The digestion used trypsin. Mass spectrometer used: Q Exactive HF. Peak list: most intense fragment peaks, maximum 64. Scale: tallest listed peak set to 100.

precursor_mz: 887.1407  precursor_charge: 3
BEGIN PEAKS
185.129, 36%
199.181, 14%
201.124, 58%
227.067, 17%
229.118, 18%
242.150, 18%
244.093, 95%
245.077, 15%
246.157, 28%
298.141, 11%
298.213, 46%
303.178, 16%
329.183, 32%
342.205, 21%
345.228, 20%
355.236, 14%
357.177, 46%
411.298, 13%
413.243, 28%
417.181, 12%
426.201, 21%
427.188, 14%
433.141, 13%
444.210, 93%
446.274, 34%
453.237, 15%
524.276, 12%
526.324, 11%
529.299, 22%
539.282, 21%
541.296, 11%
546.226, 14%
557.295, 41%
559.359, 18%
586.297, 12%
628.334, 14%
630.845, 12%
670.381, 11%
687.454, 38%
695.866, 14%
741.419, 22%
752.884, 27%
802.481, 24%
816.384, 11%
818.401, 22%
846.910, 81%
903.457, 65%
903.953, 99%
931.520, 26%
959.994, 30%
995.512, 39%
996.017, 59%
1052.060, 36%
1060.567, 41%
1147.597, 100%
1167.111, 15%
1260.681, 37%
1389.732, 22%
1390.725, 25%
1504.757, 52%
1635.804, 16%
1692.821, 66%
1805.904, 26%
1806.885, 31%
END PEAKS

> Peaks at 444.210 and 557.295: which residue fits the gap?
The two peaks differ by 113.085; this matches leucine or isoleucine (L/I), residue mass 113.084.

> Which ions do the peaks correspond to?
m/z 185.13: int(IA)
m/z 201.12: b2
m/z 227.07: int(DE-H2O)
m/z 229.12: int(DI)
m/z 242.15: int(LQ)
m/z 244.09: int(QD)
m/z 245.08: int(DE)
m/z 246.16: y2
m/z 298.21: int(IIA)
m/z 329.18: b3
m/z 342.21: int(DII)
m/z 345.23: y3
m/z 355.24: int(AILG)
m/z 357.18: int(LQD)
m/z 411.30: int(IIAI)
m/z 413.24: int(DIIA)
m/z 417.18: int(LGMD)
m/z 426.20: b4-H2O
m/z 427.19: b4-NH3
m/z 433.14: int(GMDE)
m/z 444.21: b4
m/z 446.27: y4
m/z 529.30: a5
m/z 539.28: b5-H2O
m/z 557.30: b5
m/z 559.36: y5
m/z 630.85: y11^2
m/z 670.38: b6
m/z 687.45: y6
m/z 741.42: b7
m/z 752.88: y13^2
m/z 802.48: y7
m/z 818.40: y14^2
m/z 846.91: y15^2
m/z 903.46: y16^2
m/z 903.95: y16^2+i
m/z 931.52: y8
m/z 959.99: y17^2
m/z 995.51: y18^2
m/z 996.02: y18^2+i
m/z 1052.06: y19^2
m/z 1060.57: y9
m/z 1147.60: y10
m/z 1260.68: y11
m/z 1389.73: y12
m/z 1390.73: y12+i
m/z 1504.76: y13
m/z 1635.80: y14
m/z 1692.82: y15
m/z 1805.90: y16

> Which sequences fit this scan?
SLQDIIAILGMDELSEEDKLTVAR
Estimated confidence: confident, 99%